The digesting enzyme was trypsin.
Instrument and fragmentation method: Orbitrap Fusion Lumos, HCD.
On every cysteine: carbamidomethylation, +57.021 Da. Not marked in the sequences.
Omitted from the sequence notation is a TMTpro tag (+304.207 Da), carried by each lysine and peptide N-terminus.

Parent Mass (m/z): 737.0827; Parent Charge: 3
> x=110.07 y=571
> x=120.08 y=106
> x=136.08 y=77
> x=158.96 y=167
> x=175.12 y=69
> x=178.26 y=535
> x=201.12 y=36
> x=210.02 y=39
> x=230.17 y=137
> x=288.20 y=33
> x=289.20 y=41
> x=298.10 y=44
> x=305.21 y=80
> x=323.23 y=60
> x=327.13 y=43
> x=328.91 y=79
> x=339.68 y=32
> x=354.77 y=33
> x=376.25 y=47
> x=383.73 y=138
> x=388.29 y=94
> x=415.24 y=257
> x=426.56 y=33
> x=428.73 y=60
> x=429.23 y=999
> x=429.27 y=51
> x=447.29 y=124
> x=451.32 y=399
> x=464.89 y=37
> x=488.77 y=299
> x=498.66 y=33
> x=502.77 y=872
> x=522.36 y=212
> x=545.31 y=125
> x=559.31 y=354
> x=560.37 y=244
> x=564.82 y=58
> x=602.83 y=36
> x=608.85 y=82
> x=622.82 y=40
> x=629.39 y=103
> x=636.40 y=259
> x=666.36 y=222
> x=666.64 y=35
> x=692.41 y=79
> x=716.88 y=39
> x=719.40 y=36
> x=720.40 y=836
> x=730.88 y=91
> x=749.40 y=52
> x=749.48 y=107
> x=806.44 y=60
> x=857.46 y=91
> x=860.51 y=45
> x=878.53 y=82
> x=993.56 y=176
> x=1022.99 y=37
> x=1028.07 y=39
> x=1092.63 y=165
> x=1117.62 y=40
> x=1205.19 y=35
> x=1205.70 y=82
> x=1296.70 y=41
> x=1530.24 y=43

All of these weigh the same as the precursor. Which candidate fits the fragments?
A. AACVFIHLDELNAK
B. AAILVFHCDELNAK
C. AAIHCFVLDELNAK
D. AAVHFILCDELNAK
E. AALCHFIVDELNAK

Answer: E

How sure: 99%
Assigned peaks: 110.07 [immonium H], 120.08 [immonium F], 298.10 [internal-CH], 305.21 [tag ion], 376.25 [b1], 429.23 [b5²⁺], 447.29 [b2], 451.32 [y1], 488.77 [y6-NH3²⁺], 502.77 [b6²⁺], 522.36 [y2], 559.31 [b7²⁺], 560.37 [b3], 608.85 [b8²⁺], 636.40 [y3], 666.36 [b9²⁺], 692.41 [a4], 720.40 [b4], 730.88 [b10²⁺], 749.48 [y4], 857.46 [b5], 860.51 [y5-H2O], 878.53 [y5], 993.56 [y6], 1092.63 [y7], 1117.62 [b7], 1205.70 [y8]